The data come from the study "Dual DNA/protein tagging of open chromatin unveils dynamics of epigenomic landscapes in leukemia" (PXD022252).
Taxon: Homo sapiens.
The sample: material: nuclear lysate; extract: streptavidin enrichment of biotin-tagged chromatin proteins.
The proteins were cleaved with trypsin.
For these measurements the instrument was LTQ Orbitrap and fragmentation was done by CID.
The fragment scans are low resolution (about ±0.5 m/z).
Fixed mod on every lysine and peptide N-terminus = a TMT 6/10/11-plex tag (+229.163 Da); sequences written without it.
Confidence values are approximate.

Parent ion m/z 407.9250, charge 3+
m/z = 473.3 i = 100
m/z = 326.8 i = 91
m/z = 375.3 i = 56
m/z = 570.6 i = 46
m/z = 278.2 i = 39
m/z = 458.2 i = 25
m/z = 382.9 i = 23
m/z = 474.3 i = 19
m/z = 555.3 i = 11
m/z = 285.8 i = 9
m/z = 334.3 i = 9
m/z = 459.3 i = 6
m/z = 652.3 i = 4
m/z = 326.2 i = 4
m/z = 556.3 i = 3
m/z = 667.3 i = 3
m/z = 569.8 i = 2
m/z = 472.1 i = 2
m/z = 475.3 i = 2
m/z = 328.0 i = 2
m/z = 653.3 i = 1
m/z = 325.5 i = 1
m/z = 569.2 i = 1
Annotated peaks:
473.3 → y2 +PK
285.8 → y3++ +P
667.3 → y4 +P
334.3 → y4++
382.9 → y5++ +P
458.2 → b2 +EV
555.3 → b3 +P
278.2 → b3++
652.3 → b4 +P
326.8 → b4++
375.3 → b5++ +P
459.3 → b2 isotope
474.3 → y2 isotope
556.3 → b3 isotope
653.3 → b4 isotope
Proposed peptide: EVPPPPK - confident, 98%
Modified residues: only the fixed ones
Molecular formula: C52[13C]8H98N10[15N]2O14
Calculated monoisotopic mass: 1220.7535 Da
Share of listed intensity explained: 87%
Cleavages seen: 4 of 6
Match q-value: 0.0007
Measured neutral mass: 1220.753 Da